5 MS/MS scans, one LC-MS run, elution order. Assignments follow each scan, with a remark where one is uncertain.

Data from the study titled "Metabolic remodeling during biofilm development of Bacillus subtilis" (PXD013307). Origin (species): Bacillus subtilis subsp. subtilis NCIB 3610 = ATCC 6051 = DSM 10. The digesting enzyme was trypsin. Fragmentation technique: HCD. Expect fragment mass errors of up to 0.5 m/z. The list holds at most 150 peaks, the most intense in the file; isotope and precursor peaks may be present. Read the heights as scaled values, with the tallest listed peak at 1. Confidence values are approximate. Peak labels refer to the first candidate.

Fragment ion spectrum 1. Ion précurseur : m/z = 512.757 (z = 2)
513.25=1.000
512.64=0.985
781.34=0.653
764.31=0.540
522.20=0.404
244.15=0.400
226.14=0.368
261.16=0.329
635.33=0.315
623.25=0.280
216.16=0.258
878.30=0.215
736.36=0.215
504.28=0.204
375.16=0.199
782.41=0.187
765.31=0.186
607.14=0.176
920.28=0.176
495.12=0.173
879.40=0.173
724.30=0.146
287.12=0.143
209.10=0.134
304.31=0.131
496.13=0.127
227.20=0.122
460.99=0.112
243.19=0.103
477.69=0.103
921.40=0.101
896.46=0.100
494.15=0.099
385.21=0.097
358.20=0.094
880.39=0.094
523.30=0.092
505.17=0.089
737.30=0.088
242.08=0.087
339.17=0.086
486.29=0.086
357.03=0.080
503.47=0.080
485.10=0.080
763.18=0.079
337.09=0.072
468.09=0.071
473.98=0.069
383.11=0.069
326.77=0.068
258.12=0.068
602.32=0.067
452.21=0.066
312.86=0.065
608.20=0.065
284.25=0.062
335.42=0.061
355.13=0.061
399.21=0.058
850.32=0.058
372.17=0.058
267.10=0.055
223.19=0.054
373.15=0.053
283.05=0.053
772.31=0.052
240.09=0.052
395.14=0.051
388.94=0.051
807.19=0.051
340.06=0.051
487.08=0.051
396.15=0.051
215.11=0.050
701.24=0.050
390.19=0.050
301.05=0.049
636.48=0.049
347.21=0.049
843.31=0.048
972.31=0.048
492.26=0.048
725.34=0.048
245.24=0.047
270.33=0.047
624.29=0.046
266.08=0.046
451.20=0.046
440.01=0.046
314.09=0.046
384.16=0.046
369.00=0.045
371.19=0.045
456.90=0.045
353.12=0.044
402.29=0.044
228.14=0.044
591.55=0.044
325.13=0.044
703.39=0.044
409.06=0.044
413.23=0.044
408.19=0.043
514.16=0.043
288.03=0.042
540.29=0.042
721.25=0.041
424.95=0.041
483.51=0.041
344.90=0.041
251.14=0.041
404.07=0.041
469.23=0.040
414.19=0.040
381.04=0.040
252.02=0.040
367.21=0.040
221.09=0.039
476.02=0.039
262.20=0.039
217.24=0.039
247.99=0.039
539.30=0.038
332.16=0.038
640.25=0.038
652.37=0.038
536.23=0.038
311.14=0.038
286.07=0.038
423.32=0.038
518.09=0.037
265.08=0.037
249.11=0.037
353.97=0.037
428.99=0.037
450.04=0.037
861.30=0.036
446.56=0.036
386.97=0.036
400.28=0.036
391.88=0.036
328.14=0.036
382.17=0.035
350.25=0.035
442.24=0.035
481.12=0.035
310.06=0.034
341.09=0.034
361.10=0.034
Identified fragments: 375.16 y3 +SIR; 522.20 y4 +F; 623.25 y5 +T; 724.30 y6 +T; 781.34 y7 +G; 244.15 b2 +NE; 301.05 b3 +G; 850.32 b8; 283.05 b3-H2O; 485.10 b5-H2O; 216.16 a2; 523.30 y4 isotope; 624.29 y5 isotope; 725.34 y6 isotope; 782.41 y7 isotope
Match: NEGTTFSIR (confident)
Modified residues: none
Theoretical neutral mass: 1023.4985 Da

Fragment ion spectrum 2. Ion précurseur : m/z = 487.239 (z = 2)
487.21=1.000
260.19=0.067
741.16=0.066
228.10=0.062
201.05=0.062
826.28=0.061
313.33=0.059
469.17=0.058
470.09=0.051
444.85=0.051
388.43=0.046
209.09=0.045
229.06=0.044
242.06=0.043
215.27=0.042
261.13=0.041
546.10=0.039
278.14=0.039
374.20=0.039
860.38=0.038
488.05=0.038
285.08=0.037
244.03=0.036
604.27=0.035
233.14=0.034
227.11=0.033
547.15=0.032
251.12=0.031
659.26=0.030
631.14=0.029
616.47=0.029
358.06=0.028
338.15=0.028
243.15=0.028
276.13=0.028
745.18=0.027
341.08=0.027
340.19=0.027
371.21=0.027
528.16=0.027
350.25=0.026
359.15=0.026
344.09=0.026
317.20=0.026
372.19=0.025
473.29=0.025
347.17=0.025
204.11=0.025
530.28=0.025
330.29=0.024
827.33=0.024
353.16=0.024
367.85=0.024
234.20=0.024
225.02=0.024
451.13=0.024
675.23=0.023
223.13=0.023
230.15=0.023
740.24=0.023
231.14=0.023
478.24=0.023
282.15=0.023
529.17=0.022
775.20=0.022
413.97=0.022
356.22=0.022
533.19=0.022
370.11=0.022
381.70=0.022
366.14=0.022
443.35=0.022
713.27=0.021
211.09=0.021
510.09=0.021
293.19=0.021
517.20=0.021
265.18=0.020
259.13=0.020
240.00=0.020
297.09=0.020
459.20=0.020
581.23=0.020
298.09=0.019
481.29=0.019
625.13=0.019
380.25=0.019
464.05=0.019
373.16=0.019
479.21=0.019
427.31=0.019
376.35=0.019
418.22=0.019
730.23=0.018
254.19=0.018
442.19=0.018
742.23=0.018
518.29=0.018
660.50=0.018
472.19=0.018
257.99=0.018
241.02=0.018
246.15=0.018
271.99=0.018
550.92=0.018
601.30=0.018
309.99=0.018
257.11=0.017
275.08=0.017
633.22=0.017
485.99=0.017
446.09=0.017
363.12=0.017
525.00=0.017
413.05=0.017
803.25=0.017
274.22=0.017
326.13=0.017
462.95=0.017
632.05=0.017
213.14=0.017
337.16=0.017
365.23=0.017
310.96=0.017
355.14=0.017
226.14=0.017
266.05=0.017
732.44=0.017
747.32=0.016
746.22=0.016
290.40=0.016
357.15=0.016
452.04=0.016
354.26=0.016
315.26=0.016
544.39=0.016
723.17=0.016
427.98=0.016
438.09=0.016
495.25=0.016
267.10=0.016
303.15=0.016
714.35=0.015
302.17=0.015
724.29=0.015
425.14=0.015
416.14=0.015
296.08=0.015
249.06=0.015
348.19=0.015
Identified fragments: -
Match: no confident match

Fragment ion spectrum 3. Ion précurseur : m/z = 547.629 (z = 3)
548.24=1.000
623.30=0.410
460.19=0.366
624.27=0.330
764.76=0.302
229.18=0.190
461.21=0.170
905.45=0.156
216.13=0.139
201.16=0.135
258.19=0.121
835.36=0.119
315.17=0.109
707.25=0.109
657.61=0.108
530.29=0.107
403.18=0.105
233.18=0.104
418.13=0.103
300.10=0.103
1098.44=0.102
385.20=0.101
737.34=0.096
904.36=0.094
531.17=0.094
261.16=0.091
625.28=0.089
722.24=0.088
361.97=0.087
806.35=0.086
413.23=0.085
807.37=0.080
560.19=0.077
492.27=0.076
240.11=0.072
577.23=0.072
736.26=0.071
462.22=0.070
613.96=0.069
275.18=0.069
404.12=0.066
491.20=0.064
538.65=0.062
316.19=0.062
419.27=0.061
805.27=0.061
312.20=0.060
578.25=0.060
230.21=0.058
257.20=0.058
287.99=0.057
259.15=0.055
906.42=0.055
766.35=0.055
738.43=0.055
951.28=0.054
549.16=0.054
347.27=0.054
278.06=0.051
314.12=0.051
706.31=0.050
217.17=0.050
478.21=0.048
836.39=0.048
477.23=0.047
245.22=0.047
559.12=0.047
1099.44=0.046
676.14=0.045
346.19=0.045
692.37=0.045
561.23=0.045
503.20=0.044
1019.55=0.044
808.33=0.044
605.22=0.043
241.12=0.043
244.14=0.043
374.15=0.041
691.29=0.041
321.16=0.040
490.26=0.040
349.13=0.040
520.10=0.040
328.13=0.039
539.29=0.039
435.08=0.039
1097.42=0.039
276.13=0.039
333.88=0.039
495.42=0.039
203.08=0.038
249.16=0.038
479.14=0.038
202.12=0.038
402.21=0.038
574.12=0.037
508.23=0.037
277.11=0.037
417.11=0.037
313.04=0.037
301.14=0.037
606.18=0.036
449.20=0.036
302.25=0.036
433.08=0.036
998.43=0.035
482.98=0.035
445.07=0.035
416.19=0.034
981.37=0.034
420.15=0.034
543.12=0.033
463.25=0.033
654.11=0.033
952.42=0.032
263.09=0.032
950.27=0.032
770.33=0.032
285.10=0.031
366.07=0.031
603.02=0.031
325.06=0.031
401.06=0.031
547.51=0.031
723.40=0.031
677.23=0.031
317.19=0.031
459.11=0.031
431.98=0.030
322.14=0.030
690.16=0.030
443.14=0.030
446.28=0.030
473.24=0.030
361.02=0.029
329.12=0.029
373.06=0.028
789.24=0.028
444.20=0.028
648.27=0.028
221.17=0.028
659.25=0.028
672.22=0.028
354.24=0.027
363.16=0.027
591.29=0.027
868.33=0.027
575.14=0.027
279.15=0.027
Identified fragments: 275.18 y2 +QK; 346.19 y3 +A; 403.18 y4 +G; 460.19 y5 +G; 623.30 y6 +Y; 736.26 y7 +I; 835.36 y8 +V; 1097.42 y10 +FD; 706.31 y13 2+ +VSK; 229.18 b2 +ID; 328.13 b3 +V; 805.27 b7; 904.36 b8 +V; 385.20 y4-H2O; 443.14 y5-NH3; 605.22 y6-H2O; 201.16 a2; 300.10 a3; 836.39 y8 isotope
Match: IDVSKFDVIYGGAQK selected as M+1 (fairly confident)
Modified residues: none
Theoretical neutral mass: 1638.8617 Da

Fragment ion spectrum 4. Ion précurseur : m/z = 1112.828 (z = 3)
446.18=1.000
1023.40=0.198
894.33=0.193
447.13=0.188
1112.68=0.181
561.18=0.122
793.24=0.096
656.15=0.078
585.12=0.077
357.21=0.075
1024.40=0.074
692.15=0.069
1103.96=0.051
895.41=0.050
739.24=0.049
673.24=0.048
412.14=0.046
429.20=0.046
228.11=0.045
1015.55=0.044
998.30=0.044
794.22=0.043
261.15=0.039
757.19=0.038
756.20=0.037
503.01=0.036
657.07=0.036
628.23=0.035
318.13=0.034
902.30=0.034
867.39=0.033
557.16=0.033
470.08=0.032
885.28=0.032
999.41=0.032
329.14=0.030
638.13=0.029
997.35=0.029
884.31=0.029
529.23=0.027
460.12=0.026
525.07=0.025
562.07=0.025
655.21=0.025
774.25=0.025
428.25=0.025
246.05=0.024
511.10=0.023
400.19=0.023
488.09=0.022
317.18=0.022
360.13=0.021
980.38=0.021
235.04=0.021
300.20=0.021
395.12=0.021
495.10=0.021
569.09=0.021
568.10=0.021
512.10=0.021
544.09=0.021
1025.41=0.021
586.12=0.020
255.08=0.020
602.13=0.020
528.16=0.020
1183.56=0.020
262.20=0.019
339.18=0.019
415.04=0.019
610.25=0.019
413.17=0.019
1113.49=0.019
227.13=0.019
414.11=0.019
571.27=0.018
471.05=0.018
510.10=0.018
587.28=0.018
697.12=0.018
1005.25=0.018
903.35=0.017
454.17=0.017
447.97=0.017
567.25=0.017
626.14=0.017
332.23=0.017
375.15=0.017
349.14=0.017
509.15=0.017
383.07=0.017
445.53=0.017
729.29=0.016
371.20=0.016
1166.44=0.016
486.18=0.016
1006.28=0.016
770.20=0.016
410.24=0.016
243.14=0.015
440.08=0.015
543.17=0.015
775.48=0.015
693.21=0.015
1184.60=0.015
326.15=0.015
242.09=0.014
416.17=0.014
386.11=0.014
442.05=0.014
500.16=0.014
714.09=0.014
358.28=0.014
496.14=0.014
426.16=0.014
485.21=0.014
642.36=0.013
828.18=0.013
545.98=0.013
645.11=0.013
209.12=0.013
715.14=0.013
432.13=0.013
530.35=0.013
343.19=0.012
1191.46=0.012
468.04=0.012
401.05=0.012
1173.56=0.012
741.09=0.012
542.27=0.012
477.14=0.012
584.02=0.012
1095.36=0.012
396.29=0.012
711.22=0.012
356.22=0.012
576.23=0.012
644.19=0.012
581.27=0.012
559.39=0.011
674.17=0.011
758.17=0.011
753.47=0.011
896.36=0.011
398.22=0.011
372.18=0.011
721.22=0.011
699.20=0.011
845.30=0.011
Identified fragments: -
Match: not identified

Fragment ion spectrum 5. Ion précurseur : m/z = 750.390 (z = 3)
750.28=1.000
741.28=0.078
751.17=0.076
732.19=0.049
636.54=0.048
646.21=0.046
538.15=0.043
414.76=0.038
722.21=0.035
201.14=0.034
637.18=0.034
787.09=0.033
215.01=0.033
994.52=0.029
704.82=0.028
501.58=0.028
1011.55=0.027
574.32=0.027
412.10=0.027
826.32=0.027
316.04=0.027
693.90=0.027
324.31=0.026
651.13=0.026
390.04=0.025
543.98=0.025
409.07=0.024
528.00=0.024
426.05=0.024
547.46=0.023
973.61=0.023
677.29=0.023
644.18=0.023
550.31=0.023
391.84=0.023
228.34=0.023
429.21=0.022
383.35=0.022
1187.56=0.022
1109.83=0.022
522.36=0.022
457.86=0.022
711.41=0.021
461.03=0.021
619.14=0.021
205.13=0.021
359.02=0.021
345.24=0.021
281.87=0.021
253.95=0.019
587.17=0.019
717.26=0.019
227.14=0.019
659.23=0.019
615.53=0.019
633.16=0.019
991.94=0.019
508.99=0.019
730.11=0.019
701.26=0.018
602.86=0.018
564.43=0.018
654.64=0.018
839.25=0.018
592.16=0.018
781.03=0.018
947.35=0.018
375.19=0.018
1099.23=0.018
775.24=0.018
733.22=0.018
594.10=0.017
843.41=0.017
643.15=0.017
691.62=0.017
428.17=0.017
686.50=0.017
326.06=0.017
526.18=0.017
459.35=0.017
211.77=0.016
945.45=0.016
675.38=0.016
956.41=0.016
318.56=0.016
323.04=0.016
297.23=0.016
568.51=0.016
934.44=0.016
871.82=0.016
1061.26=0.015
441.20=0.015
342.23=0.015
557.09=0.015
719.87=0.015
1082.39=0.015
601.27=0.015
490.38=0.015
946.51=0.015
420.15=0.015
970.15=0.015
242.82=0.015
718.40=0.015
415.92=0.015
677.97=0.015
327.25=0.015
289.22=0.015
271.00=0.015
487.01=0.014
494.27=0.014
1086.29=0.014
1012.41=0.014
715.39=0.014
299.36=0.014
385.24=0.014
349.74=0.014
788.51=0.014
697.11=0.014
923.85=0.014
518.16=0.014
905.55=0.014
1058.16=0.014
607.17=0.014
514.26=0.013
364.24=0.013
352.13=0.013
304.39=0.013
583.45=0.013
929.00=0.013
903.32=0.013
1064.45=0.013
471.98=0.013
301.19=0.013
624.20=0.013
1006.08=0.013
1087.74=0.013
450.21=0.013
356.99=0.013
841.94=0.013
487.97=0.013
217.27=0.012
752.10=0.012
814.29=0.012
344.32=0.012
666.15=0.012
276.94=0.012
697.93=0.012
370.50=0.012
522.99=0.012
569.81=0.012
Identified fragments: -
Match: no reliable match